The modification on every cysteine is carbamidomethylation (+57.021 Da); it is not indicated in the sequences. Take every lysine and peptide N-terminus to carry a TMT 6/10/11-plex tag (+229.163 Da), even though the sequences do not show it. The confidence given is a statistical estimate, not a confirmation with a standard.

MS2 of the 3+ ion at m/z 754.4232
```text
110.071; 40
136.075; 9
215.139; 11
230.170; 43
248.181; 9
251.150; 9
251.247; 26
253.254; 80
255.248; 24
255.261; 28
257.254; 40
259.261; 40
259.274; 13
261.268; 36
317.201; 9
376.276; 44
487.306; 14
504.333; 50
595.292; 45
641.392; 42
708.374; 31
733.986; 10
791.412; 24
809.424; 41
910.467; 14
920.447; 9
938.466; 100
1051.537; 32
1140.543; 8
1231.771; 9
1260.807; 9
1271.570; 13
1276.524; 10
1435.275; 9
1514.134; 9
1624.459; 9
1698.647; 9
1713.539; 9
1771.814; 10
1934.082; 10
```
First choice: SYDLTELTNQILHQK (confidence 0.99)
Modifications: only the fixed ones
Chemical formula: C95[13C]8H167N23[15N]2O31
Mass error: +0.4 ppm
Share of listed intensity explained: 54%
Precursor neutral mass: 2260.248 Da
Stretches of unproven order: Y2-D3, L7-L12
Peak assignments:
b6 938.47
y2 504.33
b3 595.29
y1 376.28
intact tag 230.17
y3 641.39
b5 809.42
imm. H 110.07
b4 708.37
b5-H2O 791.41
a6 910.47
y2-NH3 487.31
internal LT 215.14
internal LH 251.15
imm. Y 136.08
b1 317.20
b6-H2O 920.45

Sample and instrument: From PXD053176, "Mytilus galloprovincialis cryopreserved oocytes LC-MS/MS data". Biological source: Mytilus galloprovincialis. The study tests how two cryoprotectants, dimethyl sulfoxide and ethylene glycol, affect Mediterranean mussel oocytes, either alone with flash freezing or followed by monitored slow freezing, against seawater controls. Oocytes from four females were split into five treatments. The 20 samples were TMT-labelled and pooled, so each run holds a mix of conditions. Conditions of this sample: material: oocytes; multiplexed conditions: seawater control, DMSO 1.5 M, ethylene glycol 1.5 M, each cryoprotectant with flash freezing or monitored slow freezing; fraction: 6. The digesting enzyme was trypsin. Spectra were acquired on LTQ Orbitrap Elite.